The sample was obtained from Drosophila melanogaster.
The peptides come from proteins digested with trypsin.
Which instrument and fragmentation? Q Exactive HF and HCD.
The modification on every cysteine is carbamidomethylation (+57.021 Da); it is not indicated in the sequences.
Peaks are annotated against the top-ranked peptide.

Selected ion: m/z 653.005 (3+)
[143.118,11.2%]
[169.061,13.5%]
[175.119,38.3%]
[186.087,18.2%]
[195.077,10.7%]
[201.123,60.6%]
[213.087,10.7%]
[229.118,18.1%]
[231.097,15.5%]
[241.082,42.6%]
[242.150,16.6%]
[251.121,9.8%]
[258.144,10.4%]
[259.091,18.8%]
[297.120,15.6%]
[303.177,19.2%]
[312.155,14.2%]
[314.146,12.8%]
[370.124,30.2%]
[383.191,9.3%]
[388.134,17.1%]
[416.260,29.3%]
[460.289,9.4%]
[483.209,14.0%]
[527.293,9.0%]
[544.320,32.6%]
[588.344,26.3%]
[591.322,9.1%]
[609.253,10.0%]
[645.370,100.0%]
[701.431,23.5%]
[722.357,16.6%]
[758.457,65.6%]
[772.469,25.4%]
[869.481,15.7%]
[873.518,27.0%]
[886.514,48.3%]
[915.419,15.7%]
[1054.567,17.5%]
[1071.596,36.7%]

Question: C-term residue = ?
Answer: It is arginine (R).

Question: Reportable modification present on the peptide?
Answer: No, there is none to report.

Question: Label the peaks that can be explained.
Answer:
m/z 175.119: y1 +R
m/z 303.177: y2 +Q
m/z 416.260: y3 +L
m/z 544.320: y4 +Q
m/z 645.370: y5 +T
m/z 758.457: y6 +L
m/z 886.514: y7 +Q
m/z 1071.596: y9 +GQ
m/z 259.091: b2 +EE
m/z 388.134: b3 +E
m/z 527.293: y4-NH3
m/z 869.481: y7-NH3
m/z 1054.567: y9-NH3
m/z 591.322: y10-H2O++
m/z 241.082: b2-H2O
m/z 370.124: b3-H2O
m/z 483.209: b4-H2O
m/z 231.097: a2
m/z 186.087: int(QG)
m/z 201.123: int(LS)
m/z 242.150: int(LQ)
m/z 258.144: int(LSG)
m/z 314.146: int(QGQ)

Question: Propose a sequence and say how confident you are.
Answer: EEELSGLQGQQLTQLQR (high, 99%)

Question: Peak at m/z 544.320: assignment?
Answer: m/z 544.320 = y4; the last 4 residues (QLQR), charge 1+.